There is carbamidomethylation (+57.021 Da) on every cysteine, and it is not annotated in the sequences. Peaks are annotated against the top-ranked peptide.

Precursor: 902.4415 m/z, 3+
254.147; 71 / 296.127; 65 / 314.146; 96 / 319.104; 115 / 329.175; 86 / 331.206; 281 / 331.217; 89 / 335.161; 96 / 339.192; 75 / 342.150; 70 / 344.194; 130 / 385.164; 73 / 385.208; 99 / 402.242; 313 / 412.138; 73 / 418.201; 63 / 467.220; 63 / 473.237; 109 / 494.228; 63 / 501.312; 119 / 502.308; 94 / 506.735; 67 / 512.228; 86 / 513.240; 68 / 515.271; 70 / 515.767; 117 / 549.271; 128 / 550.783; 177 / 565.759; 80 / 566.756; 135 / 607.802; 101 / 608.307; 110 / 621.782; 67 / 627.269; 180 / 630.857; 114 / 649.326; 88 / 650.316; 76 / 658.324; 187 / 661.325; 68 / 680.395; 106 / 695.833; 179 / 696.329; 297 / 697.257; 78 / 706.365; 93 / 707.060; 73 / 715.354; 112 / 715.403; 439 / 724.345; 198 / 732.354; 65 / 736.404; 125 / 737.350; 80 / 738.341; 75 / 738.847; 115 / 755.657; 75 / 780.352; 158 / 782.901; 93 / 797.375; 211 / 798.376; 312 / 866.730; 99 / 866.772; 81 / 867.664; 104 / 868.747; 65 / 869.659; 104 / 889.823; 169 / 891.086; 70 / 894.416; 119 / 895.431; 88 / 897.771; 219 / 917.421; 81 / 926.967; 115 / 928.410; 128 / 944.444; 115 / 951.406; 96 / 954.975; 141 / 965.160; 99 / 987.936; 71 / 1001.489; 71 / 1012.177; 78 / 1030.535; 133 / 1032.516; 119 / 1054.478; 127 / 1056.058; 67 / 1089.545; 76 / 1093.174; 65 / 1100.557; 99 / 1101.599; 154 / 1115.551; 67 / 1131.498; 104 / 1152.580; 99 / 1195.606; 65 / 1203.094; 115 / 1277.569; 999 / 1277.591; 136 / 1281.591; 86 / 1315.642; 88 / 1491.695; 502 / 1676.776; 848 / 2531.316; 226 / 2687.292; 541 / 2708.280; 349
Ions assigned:
ion	m/z
y3	331.206
y4	402.242
y5	501.312
y7	715.403
y10++	515.271
y11	1100.557
y11++	550.783
y12++	607.802
y13	1315.642
y13++	658.324
y18++	954.975
b4	385.164
b7	627.269
b9	797.375
b10	944.444
b13	1277.569
b15	1491.695
b17	1676.776
y13-H2O++	649.326
y14-NH3++	706.365
y23-NH3++	1152.580
y24-NH3++	1203.094
b9-NH3	780.352
int(NAQ)	314.146
int(DVVA)	385.208
y12++ 13C	608.307
Best match: DPATGANGLFGEFLTNAQGEDVVAGVR
Conf.: near certain
Mods: none
Theoretical neutral mass: 2704.3093 Da
Precursor mass error: -2.4 ppm
Explained intensity: 41%
Backbone bonds with an ion: 13 of 26
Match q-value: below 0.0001

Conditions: The protein sample was treated with trypsin for digestion.